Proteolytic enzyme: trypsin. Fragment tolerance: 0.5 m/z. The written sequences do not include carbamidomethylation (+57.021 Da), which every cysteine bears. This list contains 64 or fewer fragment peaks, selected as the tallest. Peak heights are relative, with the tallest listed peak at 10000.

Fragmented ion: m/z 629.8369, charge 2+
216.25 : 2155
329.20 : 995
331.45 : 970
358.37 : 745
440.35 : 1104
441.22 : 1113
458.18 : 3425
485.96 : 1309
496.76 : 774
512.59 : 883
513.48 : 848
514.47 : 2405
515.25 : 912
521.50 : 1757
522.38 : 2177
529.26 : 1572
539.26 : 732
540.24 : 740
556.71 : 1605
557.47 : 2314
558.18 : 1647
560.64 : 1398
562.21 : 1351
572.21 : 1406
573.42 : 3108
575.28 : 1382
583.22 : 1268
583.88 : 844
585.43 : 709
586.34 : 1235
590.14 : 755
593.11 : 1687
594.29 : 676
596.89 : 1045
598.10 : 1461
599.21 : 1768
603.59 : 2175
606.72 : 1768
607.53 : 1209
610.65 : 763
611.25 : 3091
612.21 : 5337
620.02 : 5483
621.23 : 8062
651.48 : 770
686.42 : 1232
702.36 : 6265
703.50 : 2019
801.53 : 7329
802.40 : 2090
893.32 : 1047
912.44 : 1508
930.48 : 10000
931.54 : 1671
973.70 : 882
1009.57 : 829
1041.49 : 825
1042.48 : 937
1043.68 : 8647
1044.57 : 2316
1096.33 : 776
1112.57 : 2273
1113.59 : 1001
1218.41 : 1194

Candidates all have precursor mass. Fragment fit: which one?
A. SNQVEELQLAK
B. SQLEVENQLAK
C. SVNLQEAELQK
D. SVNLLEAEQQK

Answer: B
The b and y ions that match come to 7 for A, 15 for B, 2 for C and 3 for D.

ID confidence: 0.99
Ion assignments: [(216.25, "b2"), (329.20, "b3"), (331.45, "y3"), (440.35, "b4-H2O"), (441.22, "b4-NH3 or y4-H2O"), (458.18, "b4"), (522.38, "y9 2+"), (539.26, "b5-H2O"), (540.24, "b5-NH3"), (557.47, "b5"), (573.42, "y5"), (586.34, "y10 2+"), (621.23, "p-H2O 2+"), (686.42, "b6"), (702.36, "y6"), (703.50, "y6 13C"), (801.53, "y7"), (802.40, "y7 13C"), (930.48, "y8"), (931.54, "y8 13C"), (1041.49, "b9"), (1043.68, "y9"), (1044.57, "y9 13C"), (1112.57, "b10"), (1113.59, "b10 13C")]